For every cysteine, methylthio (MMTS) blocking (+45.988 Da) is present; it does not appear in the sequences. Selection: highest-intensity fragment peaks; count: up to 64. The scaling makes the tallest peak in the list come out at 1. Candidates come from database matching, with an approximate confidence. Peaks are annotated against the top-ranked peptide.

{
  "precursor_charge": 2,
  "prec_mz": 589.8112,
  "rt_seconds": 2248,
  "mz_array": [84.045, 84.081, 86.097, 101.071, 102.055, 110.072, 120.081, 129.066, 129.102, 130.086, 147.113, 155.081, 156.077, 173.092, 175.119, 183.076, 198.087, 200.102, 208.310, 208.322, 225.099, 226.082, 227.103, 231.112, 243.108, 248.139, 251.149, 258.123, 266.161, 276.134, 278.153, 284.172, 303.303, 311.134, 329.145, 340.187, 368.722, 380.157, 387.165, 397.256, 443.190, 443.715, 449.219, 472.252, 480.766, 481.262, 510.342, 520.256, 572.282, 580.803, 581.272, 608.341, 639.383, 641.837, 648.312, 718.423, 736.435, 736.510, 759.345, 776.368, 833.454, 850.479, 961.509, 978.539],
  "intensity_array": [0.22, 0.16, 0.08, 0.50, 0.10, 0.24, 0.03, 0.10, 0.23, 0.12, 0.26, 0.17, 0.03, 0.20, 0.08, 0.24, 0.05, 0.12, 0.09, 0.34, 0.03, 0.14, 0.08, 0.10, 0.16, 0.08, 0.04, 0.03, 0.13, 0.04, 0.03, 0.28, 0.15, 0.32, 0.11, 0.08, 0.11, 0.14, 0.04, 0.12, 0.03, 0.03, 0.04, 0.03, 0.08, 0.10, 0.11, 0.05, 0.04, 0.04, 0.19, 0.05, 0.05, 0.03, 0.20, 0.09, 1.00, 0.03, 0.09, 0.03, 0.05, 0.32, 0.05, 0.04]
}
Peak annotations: {"147.113": "y1 +K", "284.172": "y2 +H", "397.256": "y3 +L", "510.342": "y4 +L", "639.383": "y5 +E", "736.435": "y6 +P", "368.722": "y6++", "850.479": "y7 +N", "978.539": "y8 +Q", "329.145": "b3 +EAQ", "443.190": "b4 +N", "129.102": "y1-H2O", "130.086": "y1-NH3", "266.161": "y2-H2O", "718.423": "y6-H2O", "833.454": "y7-NH3", "961.509": "y8-NH3", "480.766": "y8-H2O++", "481.262": "y8-NH3++", "183.076": "b2-H2O", "311.134": "b3-H2O", "102.055": "a1", "173.092": "a2", "580.803": "precursor-H2O++", "200.102": "internal AQ", "227.103": "internal PE", "243.108": "internal QN", "251.149": "internal LH", "340.187": "internal PEL", "84.045": "immonium E-H2O", "84.081": "immonium K-NH3", "86.097": "immonium L/I", "101.071": "immonium Q", "110.072": "immonium H"}
Best hit: EAQNPELLHK
Estimated probability: 0.99
Modifications: none
Elemental formula: C51H83N15O17
Calculated monoisotopic mass: 1177.6091 Da
Backbone bonds with an ion: 8 of 9
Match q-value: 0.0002
Measured neutral mass: 1177.608 Da
Order taken from the database: E1-A2
Further peaks fit a co-eluting peptide: QFQQGAAGNMK, charge 2, m/z 590.28; its peaks: b2 276.134, y2 278.153, y4 449.219, y5 520.256, y7 648.312, y8 776.368

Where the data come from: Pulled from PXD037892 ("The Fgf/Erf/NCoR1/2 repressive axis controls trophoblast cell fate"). Derived from Mus musculus. Sample conditions: strain: TSGFP trophoblast stem cell line; material: trophoblast stem cells; genotype: Tbl1x-3xFlag overexpression; treatment: PD0325901; dose: 3 µM; extract: anti-FLAG co-immunoprecipitation of nuclear extract, on-bead digest; method: Q Exactive HF. Digestion was done with trypsin. MS/MS fragmentation: HCD.